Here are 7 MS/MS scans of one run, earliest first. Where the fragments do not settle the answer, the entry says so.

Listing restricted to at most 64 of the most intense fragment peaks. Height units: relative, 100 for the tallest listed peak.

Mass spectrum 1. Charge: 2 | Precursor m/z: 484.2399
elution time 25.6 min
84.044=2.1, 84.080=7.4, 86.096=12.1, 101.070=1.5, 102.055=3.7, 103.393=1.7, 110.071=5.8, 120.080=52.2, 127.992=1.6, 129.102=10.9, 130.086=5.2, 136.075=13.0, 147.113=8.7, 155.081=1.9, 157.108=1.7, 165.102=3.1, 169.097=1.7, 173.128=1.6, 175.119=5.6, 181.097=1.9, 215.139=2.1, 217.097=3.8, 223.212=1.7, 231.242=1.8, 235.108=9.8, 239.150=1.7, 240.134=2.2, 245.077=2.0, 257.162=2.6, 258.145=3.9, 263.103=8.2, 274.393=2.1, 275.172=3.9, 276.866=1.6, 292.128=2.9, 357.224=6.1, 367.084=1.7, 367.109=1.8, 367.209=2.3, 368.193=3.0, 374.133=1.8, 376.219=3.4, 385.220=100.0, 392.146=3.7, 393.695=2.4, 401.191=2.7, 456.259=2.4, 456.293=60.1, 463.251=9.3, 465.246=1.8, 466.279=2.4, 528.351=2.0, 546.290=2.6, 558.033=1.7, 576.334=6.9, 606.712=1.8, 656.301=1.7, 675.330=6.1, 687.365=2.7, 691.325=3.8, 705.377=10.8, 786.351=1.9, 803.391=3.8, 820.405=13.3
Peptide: FDELSTQK
How sure: confident, 99%
Next best: n/a
Mods: none
Error: -0.6 ppm
What each peak is:
* 147.113 = y1
* 275.172 = y2
* 376.219 = y3
* 463.251 = y4
* 576.334 = y5
* 705.377 = y6
* 820.405 = y7
* 263.103 = b2
* 392.146 = b3
* 129.102 = y1-H2O
* 130.086 = y1-NH3
* 257.162 = y2-H2O
* 258.145 = y2-NH3
* 687.365 = y6-H2O
* 374.133 = b3-H2O
* 235.108 = a2
* 84.044 = Imm-E-H2O
* 84.080 = Imm-K-NH3
* 86.096 = Imm-L/I
* 101.070 = Imm-Q
* 102.055 = Imm-E
* 120.080 = Imm-F

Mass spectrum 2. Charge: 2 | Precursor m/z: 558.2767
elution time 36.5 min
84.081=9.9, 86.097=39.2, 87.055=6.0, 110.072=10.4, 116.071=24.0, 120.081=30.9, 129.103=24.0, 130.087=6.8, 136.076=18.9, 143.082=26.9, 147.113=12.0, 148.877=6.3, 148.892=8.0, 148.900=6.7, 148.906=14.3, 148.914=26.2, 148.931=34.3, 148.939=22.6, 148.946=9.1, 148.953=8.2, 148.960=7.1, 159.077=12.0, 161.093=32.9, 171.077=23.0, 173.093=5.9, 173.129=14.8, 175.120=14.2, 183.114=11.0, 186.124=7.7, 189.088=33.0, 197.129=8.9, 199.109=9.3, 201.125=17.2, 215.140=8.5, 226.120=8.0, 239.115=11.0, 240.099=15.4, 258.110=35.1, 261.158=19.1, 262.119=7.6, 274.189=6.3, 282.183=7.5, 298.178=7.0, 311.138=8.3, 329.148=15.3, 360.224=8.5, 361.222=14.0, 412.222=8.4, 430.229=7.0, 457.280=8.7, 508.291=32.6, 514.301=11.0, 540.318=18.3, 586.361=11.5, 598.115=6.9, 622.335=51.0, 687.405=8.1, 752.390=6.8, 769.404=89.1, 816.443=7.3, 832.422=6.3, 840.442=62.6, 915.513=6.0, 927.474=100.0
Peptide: STSAFNFSVR
How sure: confident, 99%
Next best: n/a
Mods: none
Error: -1.7 ppm
What each peak is:
* 175.120 = y1
* 274.189 = y2
* 361.222 = y3
* 508.291 = y4
* 622.335 = y5
* 769.404 = y6
* 840.442 = y7
* 927.474 = y8
* 189.088 = b2
* 171.077 = b2-H2O
* 258.110 = b3-H2O
* 329.148 = b4-H2O
* 161.093 = a2
* 159.077 = internal-SA
* 262.119 = internal-FN
* 87.055 = Imm-N
* 120.081 = Imm-F

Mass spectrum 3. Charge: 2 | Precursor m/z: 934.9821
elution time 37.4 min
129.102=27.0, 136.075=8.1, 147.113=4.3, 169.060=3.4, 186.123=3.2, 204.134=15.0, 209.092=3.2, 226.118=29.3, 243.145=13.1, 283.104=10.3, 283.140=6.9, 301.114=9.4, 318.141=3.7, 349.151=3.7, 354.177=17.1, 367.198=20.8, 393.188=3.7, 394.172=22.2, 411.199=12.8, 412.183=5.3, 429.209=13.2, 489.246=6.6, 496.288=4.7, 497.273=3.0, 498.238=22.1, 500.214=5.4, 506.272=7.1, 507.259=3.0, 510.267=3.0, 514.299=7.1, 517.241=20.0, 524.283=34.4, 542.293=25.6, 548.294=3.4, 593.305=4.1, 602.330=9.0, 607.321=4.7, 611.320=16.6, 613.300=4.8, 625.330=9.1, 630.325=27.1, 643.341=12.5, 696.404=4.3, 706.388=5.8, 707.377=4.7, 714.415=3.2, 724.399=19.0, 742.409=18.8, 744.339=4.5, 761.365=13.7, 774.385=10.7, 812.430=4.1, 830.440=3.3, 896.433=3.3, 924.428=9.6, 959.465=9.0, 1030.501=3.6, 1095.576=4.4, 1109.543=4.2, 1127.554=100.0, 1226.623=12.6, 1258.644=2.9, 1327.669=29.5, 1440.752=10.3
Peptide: EGNKITVPAGQYIMYGK
How sure: confident, 99%
Next best: n/a
Mods: none
Error: -0.3 ppm
What each peak is:
* 147.113 = y1
* 204.134 = y2
* 367.198 = y3
* 498.238 = y4
* 611.320 = y5
* 774.385 = y6
* 959.465 = y8
* 1030.501 = y9
* 1127.554 = y10
* 1226.623 = y11
* 1327.669 = y12
* 1440.752 = y13
* 301.114 = b3
* 429.209 = b4
* 542.293 = b5
* 643.341 = b6
* 742.409 = b7
* 1095.576 = b11
* 548.294 = b11²⁺
* 1258.644 = b12
* 129.102 = y1-H2O
* 186.123 = y2-H2O
* 169.060 = b2-H2O
* 283.104 = b3-H2O
* 411.199 = b4-H2O
* 412.183 = b4-NH3
* 524.283 = b5-H2O
* 625.330 = b6-H2O
* 724.399 = b7-H2O
* 514.299 = a5
* 714.415 = a7
* 226.118 = internal-PAG
* 243.145 = internal-NK
* 349.151 = internal-GQY
* 354.177 = internal-PAGQ
* 517.241 = internal-PAGQY
* 630.325 = internal-PAGQYI
* 136.075 = Imm-Y

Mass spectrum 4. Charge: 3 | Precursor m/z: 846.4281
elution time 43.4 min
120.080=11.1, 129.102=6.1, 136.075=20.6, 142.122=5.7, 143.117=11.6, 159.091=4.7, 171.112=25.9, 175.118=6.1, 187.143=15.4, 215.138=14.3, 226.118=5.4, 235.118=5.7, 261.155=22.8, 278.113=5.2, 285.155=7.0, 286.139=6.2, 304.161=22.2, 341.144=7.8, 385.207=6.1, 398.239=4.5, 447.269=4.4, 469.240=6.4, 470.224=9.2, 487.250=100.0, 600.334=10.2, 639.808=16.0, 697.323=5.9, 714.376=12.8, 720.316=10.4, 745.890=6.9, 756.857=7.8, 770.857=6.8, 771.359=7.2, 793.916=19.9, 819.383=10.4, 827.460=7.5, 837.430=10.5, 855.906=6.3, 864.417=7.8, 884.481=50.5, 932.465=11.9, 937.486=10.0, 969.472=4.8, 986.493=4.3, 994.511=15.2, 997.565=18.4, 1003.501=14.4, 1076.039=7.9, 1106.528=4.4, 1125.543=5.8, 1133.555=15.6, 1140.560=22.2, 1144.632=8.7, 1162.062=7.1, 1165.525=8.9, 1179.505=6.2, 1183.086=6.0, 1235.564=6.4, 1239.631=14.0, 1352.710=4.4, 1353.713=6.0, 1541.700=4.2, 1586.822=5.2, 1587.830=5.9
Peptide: LTYNDSHKFESAFLGLNIPENK
How sure: confident, 99%
Next best: n/a
Mods: none
Error: +1.1 ppm
What each peak is:
* 261.155 = y2
* 487.250 = y4
* 600.334 = y5
* 714.376 = y6
* 827.460 = y7
* 884.481 = y8
* 997.565 = y9
* 1144.632 = y10
* 1162.062 = y20²⁺
* 215.138 = b2
* 1106.528 = b9
* 1235.564 = b10
* 697.323 = b12²⁺
* 770.857 = b13²⁺
* 855.906 = b15²⁺
* 969.472 = b17²⁺
* 129.102 = y1-H2O
* 469.240 = y4-H2O
* 470.224 = y4-NH3
* 187.143 = a2
* 278.113 = internal-YN
* 285.155 = internal-GLN
* 341.144 = internal-PEN
* 398.239 = internal-LGLN
* 120.080 = Imm-F
* 136.075 = Imm-Y
* 771.359 = b13²⁺ isotope
Apparently also in the isolation window: VAVDYNSLSPHLVHALVATEDER [z=3] - b2 171.112, y1 175.118, y2 304.161, b4 385.207, y6 720.316, y7 819.383, y8 932.465, y9 1003.501, y10 1140.560, y11 1239.631, y12 1352.710, y14 1586.822

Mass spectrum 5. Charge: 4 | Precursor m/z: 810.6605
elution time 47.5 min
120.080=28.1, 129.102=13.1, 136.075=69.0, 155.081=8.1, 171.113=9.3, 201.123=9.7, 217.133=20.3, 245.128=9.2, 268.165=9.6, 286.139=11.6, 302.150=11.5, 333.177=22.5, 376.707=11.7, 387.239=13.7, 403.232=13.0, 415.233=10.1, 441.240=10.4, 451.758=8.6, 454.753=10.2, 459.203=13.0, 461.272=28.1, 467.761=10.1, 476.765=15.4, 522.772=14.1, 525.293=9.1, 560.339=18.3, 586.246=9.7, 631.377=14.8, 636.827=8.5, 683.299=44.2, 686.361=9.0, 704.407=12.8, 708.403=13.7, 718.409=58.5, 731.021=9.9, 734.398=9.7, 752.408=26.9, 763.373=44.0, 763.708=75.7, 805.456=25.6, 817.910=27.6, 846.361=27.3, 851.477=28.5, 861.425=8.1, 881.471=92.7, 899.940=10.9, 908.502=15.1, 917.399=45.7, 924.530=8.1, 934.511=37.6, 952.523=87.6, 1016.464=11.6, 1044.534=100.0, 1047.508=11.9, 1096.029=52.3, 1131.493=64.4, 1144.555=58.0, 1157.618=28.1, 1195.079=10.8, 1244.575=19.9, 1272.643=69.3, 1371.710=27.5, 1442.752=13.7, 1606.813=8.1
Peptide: FPGIISHVTPPGGGTTDYAVDIYYSAVKGEK
How sure: confident, 99%
Next best: n/a
Mods: none
Error: -1.8 ppm
What each peak is:
* 333.177 = y3
* 461.272 = y4
* 560.339 = y5
* 631.377 = y6
* 718.409 = y7
* 881.471 = y8
* 441.240 = y8²⁺
* 1044.534 = y9
* 522.772 = y9²⁺
* 1157.618 = y10
* 1272.643 = y11
* 636.827 = y11²⁺
* 1371.710 = y12
* 686.361 = y12²⁺
* 1442.752 = y13
* 1047.508 = y20²⁺
* 1096.029 = y21²⁺
* 731.021 = y21³⁺
* 1144.555 = y22²⁺
* 763.373 = y22³⁺
* 1195.079 = y23²⁺
* 245.128 = b2
* 302.150 = b3
* 415.233 = b4
* 752.408 = b7
* 376.707 = b7²⁺
* 851.477 = b8
* 952.523 = b9
* 476.765 = b9²⁺
* 525.293 = b10²⁺
* 817.910 = b17²⁺
* 129.102 = y1-H2O
* 734.398 = b7-H2O
* 934.511 = b9-H2O
* 467.761 = b9-H2O²⁺
* 217.133 = a2
* 387.239 = a4
* 924.530 = a9
* 155.081 = internal-PG
* 171.113 = internal-GI
* 201.123 = internal-IS
* 268.165 = internal-PGI
* 286.139 = internal-AVD
* 120.080 = Imm-F
* 136.075 = Imm-Y
* 763.708 = y22³⁺ isotope

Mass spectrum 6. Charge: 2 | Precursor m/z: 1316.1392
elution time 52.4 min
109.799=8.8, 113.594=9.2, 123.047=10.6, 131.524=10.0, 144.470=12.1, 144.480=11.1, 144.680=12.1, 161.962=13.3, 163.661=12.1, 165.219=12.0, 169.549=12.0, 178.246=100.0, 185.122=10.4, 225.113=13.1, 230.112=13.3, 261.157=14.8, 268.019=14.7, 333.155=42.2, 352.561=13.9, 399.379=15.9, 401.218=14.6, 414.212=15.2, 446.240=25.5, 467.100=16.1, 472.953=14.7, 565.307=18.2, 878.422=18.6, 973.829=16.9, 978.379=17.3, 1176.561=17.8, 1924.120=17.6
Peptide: FANLFIQDANGTYNFADLAHFNK
How sure: possible, 60%
Next best: other, possible, 40%
What each peak is:
* 261.157 = y2
* 1176.561 = y10
* 333.155 = b3
* 446.240 = b4

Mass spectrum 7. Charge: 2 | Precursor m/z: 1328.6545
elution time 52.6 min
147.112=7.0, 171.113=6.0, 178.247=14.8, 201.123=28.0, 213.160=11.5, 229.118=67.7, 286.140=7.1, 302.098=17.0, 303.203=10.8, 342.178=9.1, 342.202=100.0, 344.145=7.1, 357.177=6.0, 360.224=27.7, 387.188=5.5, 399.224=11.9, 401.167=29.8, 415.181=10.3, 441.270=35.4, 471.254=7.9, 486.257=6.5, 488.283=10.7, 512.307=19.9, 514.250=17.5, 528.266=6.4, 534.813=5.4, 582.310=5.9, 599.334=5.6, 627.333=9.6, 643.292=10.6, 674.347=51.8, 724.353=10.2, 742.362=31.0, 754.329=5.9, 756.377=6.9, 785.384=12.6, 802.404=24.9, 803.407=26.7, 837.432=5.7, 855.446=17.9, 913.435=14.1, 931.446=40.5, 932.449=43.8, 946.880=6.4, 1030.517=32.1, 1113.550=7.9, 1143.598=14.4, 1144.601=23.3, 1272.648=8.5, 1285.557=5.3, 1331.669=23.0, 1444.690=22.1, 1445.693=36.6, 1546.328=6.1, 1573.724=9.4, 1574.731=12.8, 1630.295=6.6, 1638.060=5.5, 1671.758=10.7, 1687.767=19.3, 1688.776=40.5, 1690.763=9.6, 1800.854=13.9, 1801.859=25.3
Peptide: EIIVADDIINENGETVEQGEQGGVK
How sure: probable, 85%
Next best: other, unlikely, 15%
Mods: none
Error: +2.6 ppm
What each peak is:
* 147.112 = y1
* 303.203 = y3
* 360.224 = y4
* 488.283 = y5
* 674.347 = y7
* 802.404 = y8
* 931.446 = y9
* 1030.517 = y10
* 756.377 = b7
* 471.254 = y5-NH3
* 785.384 = y8-NH3
* 913.435 = y9-H2O
* 1113.550 = y11-H2O
* 286.140 = internal-VAD
* 302.098 = internal-ADD
* 342.178 = internal-QGGV
* 342.202 = internal-DII
* 344.145 = internal-DDI
* 357.177 = internal-INE
* 387.188 = internal-GETV
* 399.224 = internal-IVAD
* 401.167 = internal-VADD
* 415.181 = internal-ADDI
* 932.449 = y9 isotope

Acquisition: Sample origin: Prevotella intermedia ATCC 25611 = DSM 20706. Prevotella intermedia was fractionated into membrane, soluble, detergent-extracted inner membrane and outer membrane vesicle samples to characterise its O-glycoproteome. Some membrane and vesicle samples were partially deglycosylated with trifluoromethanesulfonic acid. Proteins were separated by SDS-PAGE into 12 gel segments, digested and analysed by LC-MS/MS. Digest: trypsin. Acquired on Orbitrap Fusion Lumos.